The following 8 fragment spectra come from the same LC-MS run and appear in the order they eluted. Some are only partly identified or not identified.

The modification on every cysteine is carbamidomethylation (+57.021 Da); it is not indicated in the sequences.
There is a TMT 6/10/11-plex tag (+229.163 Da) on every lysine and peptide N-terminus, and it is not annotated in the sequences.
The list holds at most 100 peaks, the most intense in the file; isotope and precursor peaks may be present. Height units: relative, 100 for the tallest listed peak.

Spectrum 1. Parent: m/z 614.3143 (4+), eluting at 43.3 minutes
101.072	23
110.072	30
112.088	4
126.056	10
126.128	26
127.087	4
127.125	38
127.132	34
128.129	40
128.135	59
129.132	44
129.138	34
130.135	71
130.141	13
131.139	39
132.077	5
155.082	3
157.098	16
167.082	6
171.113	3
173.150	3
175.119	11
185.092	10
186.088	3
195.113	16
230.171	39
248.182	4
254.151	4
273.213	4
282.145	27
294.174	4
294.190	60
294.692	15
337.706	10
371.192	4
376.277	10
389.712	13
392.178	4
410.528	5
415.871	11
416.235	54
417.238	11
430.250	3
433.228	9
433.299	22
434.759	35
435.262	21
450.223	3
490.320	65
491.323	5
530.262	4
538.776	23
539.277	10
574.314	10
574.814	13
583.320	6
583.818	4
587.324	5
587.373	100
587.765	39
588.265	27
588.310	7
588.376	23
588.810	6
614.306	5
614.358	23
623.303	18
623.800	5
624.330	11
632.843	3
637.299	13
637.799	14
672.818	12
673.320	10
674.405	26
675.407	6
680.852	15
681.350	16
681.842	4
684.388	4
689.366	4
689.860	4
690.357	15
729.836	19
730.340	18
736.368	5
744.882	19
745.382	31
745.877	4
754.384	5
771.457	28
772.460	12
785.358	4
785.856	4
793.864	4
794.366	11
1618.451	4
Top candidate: ADHRS(ph)SPNVANQPPSPGGK, probability 65%; ADHRSS(ph)PNVANQPPSPGGK, probability 30%
Too few site-determining ions to place the modification firmly.
Assignments, assuming the first: 376.28 is y1, 433.30 is y2, 490.32 is y3, 587.37 is y4, 294.19 is y4^2, 674.41 is y5, 337.71 is y5^2, 771.46 is y6, 434.76 is y7^2, 416.24 is b2, 587.77 is b8^2, 392.18 is b8^3, 637.30 is b9^2, 672.82 is b10^2, 729.84 is b11^2, 793.86 is b12^2, 689.37 is y12-NH3^2, 389.71 is b5-H3PO4^2, 433.23 is b6-H3PO4^2, 538.78 is b8-H3PO4^2, 588.31 is b9-H3PO4^2, 680.85 is b11-H3PO4^2, 744.88 is b12-H3PO4^2, 785.36 is b12-NH3^2, 273.21 is a1, 127.09 is int. PG-CO, 155.08 is int. PG, 157.10 is int. SP-CO, 167.08 is int. SP-H2O, 171.11 is int. VA, 185.09 is int. SP, 186.09 is int. AN, 195.11 is int. PP, 282.15 is int. PPS, 101.07 is immonium Q, 110.07 is immonium H, 112.09 is immonium R-NH3, 230.17 is tag ion, 126.13 is tag reporter, 127.13 is tag reporter, 127.13 is tag reporter, 128.13 is tag reporter, 128.14 is tag reporter, 129.13 is tag reporter, 129.14 is tag reporter, 130.14 is tag reporter, 130.14 is tag reporter, 131.14 is tag reporter, 294.69 is y4^2 iso1, 417.24 is b2 iso1, 435.26 is y7^2 iso1, 491.32 is y3 iso1, 539.28 is b8-H3PO4^2 iso1, 588.27 is b8^2 iso1, 588.81 is b9-H3PO4^2 iso1, 637.80 is b9^2 iso1, 673.32 is b10^2 iso1, 675.41 is y5 iso1, 681.35 is b11-H3PO4^2 iso1, 730.34 is b11^2 iso1, 745.38 is b12-H3PO4^2 iso1, 745.88 is b12-H3PO4^2 iso2, 772.46 is y6 iso1, 785.86 is b12-NH3^2 iso1

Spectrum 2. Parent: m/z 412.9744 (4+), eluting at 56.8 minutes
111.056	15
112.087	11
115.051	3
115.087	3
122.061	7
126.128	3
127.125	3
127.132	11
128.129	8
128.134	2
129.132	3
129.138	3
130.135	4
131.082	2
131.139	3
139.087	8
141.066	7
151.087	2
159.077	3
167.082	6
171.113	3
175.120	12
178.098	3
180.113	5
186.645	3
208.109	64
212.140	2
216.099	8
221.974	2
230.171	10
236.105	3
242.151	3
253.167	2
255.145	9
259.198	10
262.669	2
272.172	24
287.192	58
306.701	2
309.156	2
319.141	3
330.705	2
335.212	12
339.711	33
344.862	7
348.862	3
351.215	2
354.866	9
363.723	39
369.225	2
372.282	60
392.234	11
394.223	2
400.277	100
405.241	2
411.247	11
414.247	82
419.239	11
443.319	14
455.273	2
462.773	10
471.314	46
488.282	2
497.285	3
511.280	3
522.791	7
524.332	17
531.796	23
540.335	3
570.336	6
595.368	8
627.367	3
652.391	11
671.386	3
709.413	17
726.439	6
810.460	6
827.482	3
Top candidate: GLASS(ph)PTGGALRPR, probability 95%
Modifications: phosphorylation on S5
Chemical formula: C64[13C]4H119N21[15N]O23P
Backbone bonds with an ion: 10 of 13
Assignments: 175.12 is y1, 272.17 is y2, 306.70 is y5^2, 335.21 is y6^2, 726.44 is y7, 363.72 is y7^2, 827.48 is y8, 462.77 is y9^2, 287.19 is b1, 400.28 is b2, 471.31 is b3, 255.15 is y2-NH3, 411.25 is y3-NH3, 524.33 is y4-NH3, 262.67 is y4-NH3^2, 595.37 is y5-NH3, 652.39 is y6-NH3, 709.41 is y7-NH3, 810.46 is y8-NH3, 405.24 is y8-H2O^2, 497.29 is y10-H3PO4^2, 540.34 is b4-H2O, 627.37 is b5-H3PO4, 259.20 is a1, 372.28 is a2, 443.32 is a3, 115.05 is int. GG, 131.08 is int. AS-CO, 141.07 is int. AS-H2O, 159.08 is int. AS, 216.10 is int. TGG, 242.15 is int. GAL, 112.09 is immonium R-NH3, 230.17 is tag ion, 126.13 is tag reporter, 127.13 is tag reporter, 127.13 is tag reporter, 128.13 is tag reporter, 128.13 is tag reporter, 129.13 is tag reporter, 129.14 is tag reporter, 130.14 is tag reporter, 131.14 is tag reporter

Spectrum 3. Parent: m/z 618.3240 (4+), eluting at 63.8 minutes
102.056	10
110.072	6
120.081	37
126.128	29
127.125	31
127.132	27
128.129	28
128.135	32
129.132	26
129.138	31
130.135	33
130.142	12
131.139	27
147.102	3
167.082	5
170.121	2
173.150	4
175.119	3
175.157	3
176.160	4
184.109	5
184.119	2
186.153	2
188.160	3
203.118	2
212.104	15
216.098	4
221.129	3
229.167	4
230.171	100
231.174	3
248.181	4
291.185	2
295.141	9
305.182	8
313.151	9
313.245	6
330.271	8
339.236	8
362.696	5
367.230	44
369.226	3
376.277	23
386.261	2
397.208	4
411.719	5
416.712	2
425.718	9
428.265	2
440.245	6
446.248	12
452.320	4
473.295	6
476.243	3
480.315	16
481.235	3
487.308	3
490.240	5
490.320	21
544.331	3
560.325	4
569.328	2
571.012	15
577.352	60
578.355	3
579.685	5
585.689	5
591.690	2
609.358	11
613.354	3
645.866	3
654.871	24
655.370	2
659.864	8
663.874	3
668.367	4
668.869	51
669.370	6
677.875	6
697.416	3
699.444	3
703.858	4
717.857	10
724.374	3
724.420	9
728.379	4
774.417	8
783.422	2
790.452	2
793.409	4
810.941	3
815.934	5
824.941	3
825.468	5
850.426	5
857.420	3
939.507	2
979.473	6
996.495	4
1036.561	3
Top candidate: HIEDS(ph)GEKPNTFSNK, probability 99%
Modifications: phosphorylation on S5
Chemical formula: C96[13C]12H172N24[15N]3O36P
Backbone bonds with an ion: 13 of 14
Assignments: 376.28 is y1, 490.32 is y2, 577.35 is y3, 724.42 is y4, 825.47 is y5, 939.51 is y6, 1036.56 is y7, 697.42 is y8^2, 790.45 is y10^2, 367.23 is b1, 184.12 is b1^2, 480.32 is b2, 609.36 is b3, 305.18 is b3^2, 362.70 is b4^2, 717.86 is b8^2, 473.30 is y2-NH3, 560.33 is y3-NH3, 793.41 is b5-H3PO4, 397.21 is b5-H3PO4^2, 850.43 is b6-H3PO4, 425.72 is b6-H3PO4^2, 979.47 is b7-H3PO4, 490.24 is b7-H3PO4^2, 668.87 is b8-H3PO4^2, 774.42 is b10-H3PO4^2, 824.94 is b11-H3PO4^2, 339.24 is a1, 452.32 is a2, 184.11 is int. PN-CO, 212.10 is int. PN, 216.10 is int. NT, 295.14 is int. PNT-H2O, 313.15 is int. PNT, 487.31 is int. EK, 544.33 is int. GEK, 102.06 is immonium E, 110.07 is immonium H, 120.08 is immonium F, 230.17 is tag ion, 126.13 is tag reporter, 127.13 is tag reporter, 127.13 is tag reporter, 128.13 is tag reporter, 128.14 is tag reporter, 129.13 is tag reporter, 129.14 is tag reporter, 130.14 is tag reporter, 130.14 is tag reporter, 131.14 is tag reporter, 231.17 is tag ion iso1, 578.36 is y3 iso1, 669.37 is b8-H3PO4^2 iso1

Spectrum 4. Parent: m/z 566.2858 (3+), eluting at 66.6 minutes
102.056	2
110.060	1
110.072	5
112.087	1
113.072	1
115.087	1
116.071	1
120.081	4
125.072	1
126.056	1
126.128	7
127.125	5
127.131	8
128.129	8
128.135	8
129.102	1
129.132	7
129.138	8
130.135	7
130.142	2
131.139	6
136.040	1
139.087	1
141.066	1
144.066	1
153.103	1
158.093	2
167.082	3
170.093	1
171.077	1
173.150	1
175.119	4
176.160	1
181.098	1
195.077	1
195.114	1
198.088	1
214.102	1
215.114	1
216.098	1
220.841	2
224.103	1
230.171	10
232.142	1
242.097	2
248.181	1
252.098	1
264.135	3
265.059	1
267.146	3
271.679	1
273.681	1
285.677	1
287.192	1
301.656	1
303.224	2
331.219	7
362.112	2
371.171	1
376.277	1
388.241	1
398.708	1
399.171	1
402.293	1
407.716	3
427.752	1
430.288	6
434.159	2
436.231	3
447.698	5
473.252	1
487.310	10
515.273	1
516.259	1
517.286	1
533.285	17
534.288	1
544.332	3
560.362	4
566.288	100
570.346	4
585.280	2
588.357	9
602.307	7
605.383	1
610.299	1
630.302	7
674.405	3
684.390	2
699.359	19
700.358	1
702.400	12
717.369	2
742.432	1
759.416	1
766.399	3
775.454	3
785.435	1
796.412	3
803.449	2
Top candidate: TVGTNTPPS(ph)PGFGR, probability 99%
Modifications: phosphorylation on S9
Chemical formula: C68[13C]4H115N19[15N]O25P
Backbone bonds with an ion: 11 of 13
Assignments: 175.12 is y1, 232.14 is y2, 436.23 is y4, 533.29 is y5, 267.15 is y5^2, 399.17 is y7^2, 447.70 is y8^2, 331.22 is b1, 430.29 is b2, 487.31 is b3, 588.36 is b4, 702.40 is b5, 803.45 is b6, 158.09 is y1-NH3, 215.11 is y2-NH3, 516.26 is y5-NH3, 602.31 is y6-H3PO4, 301.66 is y6-H3PO4^2, 699.36 is y7-H3PO4, 796.41 is y8-H3PO4, 398.71 is y8-H3PO4^2, 570.35 is b4-H2O, 684.39 is b5-H2O, 785.44 is b6-H2O, 303.22 is a1, 402.29 is a2, 560.36 is a4, 674.41 is a5, 775.45 is a6, 195.11 is int. PP, 198.09 is int. TN-H2O, 216.10 is int. TN, 265.06 is int. PS(ph), 362.11 is int. PPS(ph), 112.09 is immonium R-NH3, 120.08 is immonium F, 230.17 is tag ion, 126.13 is tag reporter, 127.13 is tag reporter, 127.13 is tag reporter, 128.13 is tag reporter, 128.14 is tag reporter, 129.13 is tag reporter, 129.14 is tag reporter, 130.14 is tag reporter, 130.14 is tag reporter, 131.14 is tag reporter, 534.29 is y5 iso1, 700.36 is y7-H3PO4 iso1

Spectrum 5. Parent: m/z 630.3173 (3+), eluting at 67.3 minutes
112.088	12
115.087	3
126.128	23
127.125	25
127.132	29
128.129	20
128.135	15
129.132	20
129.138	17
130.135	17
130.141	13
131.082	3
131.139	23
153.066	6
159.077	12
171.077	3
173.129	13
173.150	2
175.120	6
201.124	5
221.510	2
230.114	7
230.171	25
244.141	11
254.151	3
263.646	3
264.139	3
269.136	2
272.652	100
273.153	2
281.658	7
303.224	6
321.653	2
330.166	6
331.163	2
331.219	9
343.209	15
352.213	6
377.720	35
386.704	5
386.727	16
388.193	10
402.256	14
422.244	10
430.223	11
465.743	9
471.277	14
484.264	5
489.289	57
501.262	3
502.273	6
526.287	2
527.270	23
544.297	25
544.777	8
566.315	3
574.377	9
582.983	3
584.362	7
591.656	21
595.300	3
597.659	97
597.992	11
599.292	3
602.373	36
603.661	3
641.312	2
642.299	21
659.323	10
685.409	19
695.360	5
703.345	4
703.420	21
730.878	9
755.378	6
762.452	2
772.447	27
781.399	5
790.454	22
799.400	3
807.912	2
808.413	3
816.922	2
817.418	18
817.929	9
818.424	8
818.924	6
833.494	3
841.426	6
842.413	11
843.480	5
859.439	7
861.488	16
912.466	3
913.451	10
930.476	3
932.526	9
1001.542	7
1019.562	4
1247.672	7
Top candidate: TASLTSAASIDGSRS(ph)R, probability 70%; TASLTSAASIDGS(ph)RSR, probability 25%
Too few site-determining ions to place the modification firmly.
Assignments, assuming the first: 175.12 is y1, 331.22 is b1, 402.26 is b2, 489.29 is b3, 602.37 is b4, 703.42 is b5, 790.45 is b6, 861.49 is b7, 932.53 is b8, 1019.56 is b9, 1247.67 is b11, 244.14 is y2-H3PO4, 544.30 is y5-H3PO4, 272.65 is y5-H3PO4^2, 659.32 is y6-H3PO4, 330.17 is y6-H3PO4^2, 386.70 is y7-H3PO4^2, 859.44 is y8-H3PO4, 430.22 is y8-H3PO4^2, 930.48 is y9-H3PO4, 465.74 is y9-H3PO4^2, 501.26 is y10-H3PO4^2, 544.78 is y11-H3PO4^2, 595.30 is y12-H3PO4^2, 695.36 is y14-H3PO4^2, 730.88 is y15-H3PO4^2, 471.28 is b3-H2O, 584.36 is b4-H2O, 685.41 is b5-H2O, 772.45 is b6-H2O, 843.48 is b7-H2O, 1001.54 is b9-H2O, 303.22 is a1, 574.38 is a4, 833.49 is a7, 597.66 is prec-H3PO4^3, 131.08 is int. AS-CO, 159.08 is int. AS, 173.13 is int. SL-CO, 201.12 is int. SL, 230.11 is int. SAA, 331.16 is int. TSAA, 112.09 is immonium R-NH3, 230.17 is tag ion, 126.13 is tag reporter, 127.13 is tag reporter, 127.13 is tag reporter, 128.13 is tag reporter, 128.14 is tag reporter, 129.13 is tag reporter, 129.14 is tag reporter, 130.14 is tag reporter, 130.14 is tag reporter, 131.14 is tag reporter, 273.15 is y5-H3PO4^2 iso1, 597.99 is prec-H3PO4^3 iso1

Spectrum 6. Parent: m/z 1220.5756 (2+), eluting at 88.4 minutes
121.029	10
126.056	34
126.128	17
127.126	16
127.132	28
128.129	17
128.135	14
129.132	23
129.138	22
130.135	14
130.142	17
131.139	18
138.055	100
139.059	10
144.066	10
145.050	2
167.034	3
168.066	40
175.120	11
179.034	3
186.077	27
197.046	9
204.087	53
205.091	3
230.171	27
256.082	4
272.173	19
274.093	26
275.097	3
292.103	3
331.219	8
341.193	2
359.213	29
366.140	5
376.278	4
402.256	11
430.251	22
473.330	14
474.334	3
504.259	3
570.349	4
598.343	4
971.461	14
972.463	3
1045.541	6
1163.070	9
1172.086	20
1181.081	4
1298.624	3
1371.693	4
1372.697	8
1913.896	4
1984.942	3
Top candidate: EAPAGGSGDGLSSPSPLEYS(ph)PR, probability 60%; EAPAGGSGDGLSS(ph)PSPLEYSPR, probability 20%; EAPAGGSGDGLS(ph)SPSPLEYSPR, probability 5%
Too few site-determining ions to place the modification firmly.
Assignments, assuming the first: 175.12 is y1, 272.17 is y2, 359.21 is b1, 430.25 is b2, 598.34 is b4, 971.46 is b9, 341.19 is y3-H3PO4, 504.26 is y4-H3PO4, 1371.69 is y13-H3PO4, 331.22 is a1, 402.26 is a2, 570.35 is a4, 230.17 is tag ion, 126.13 is tag reporter, 127.13 is tag reporter, 127.13 is tag reporter, 128.13 is tag reporter, 128.14 is tag reporter, 129.13 is tag reporter, 129.14 is tag reporter, 130.14 is tag reporter, 130.14 is tag reporter, 131.14 is tag reporter, 972.46 is b9 iso1

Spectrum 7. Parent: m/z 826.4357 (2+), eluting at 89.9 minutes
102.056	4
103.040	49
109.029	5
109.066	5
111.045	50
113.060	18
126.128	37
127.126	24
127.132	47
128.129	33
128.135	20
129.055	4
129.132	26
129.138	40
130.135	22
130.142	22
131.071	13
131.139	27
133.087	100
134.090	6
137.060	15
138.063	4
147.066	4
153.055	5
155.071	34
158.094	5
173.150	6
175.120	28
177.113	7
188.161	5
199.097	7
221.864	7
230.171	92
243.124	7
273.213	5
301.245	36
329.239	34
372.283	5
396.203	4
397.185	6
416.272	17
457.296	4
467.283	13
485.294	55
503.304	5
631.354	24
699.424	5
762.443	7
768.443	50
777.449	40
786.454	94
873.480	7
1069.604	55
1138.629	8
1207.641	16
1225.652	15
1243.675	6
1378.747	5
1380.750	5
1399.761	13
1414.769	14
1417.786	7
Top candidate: VSS(ph)PVLETVQQR, probability 99%
Modifications: phosphorylation on S3
Chemical formula: C65[13C]4H120N18[15N]O25P
Backbone bonds with an ion: 6 of 11
Assignments: 175.12 is y1, 631.35 is y5, 873.48 is y7, 1069.60 is y9, 329.24 is b1, 416.27 is b2, 158.09 is y1-NH3, 1138.63 is y10-H3PO4, 1225.65 is y11-H3PO4, 485.29 is b3-H3PO4, 301.25 is a1, 777.45 is prec-H3PO4^2, 102.06 is immonium E, 230.17 is tag ion, 126.13 is tag reporter, 127.13 is tag reporter, 127.13 is tag reporter, 128.13 is tag reporter, 128.14 is tag reporter, 129.13 is tag reporter, 129.14 is tag reporter, 130.14 is tag reporter, 130.14 is tag reporter, 131.14 is tag reporter

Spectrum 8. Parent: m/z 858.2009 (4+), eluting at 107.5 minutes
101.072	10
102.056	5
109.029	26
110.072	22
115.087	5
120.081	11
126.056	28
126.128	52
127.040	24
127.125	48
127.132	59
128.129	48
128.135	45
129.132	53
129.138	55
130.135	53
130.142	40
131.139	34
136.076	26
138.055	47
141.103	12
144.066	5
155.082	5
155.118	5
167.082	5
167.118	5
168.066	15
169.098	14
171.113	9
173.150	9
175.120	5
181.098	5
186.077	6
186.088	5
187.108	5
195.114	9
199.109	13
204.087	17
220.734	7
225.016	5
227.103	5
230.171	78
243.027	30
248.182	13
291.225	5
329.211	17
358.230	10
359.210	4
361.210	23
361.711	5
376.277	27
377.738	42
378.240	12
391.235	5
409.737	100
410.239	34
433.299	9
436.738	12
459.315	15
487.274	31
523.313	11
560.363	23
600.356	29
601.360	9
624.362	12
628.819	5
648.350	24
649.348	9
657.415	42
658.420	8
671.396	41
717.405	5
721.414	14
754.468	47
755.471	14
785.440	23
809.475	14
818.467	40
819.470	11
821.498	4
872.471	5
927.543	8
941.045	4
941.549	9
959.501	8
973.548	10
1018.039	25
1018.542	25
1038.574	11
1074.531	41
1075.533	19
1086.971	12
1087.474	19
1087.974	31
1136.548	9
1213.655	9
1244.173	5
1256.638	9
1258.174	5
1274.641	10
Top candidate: QELANSSDVTLPDRPLS(ph)PPLTAPPTM(ox)K, probability 98%
Modifications: phosphorylation on S17 and oxidation on M26
Chemical formula: C141[13C]8H248N35[15N]2O50PS
Backbone bonds with an ion: 14 of 26
Assignments: 376.28 is y1, 523.31 is y2, 624.36 is y3, 721.41 is y4, 361.21 is y4^2, 818.47 is y5, 409.74 is y5^2, 358.23 is b1, 487.27 is b2, 600.36 is b3, 671.40 is b4, 785.44 is b5, 872.47 is b6, 959.50 is b7, 1074.53 is b8, 1274.64 is b10, 459.32 is y2-CH4SO, 560.36 is y3-CH4SO, 657.42 is y4-CH4SO, 329.21 is y4-CH4SO^2, 754.47 is y5-CH4SO, 377.74 is y5-CH4SO^2, 436.74 is y6-NH3^2, 1256.64 is b10-H2O, 1018.04 is b17-H3PO4^2, 101.07 is immonium Q, 102.06 is immonium E, 230.17 is tag ion, 126.13 is tag reporter, 127.13 is tag reporter, 127.13 is tag reporter, 128.13 is tag reporter, 128.14 is tag reporter, 129.13 is tag reporter, 129.14 is tag reporter, 130.14 is tag reporter, 130.14 is tag reporter, 131.14 is tag reporter, 361.71 is y4^2 iso1, 378.24 is y5-CH4SO^2 iso1, 410.24 is y5^2 iso1, 601.36 is b3 iso1, 658.42 is y4-CH4SO iso1, 755.47 is y5-CH4SO iso1, 819.47 is y5 iso1, 1018.54 is b17-H3PO4^2 iso1, 1075.53 is b8 iso1

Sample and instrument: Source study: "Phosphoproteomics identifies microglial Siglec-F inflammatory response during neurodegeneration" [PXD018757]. Sample source (organism): Mus musculus. Peptides were produced with trypsin as the protease. The technique used to fragment the peptides was HCD.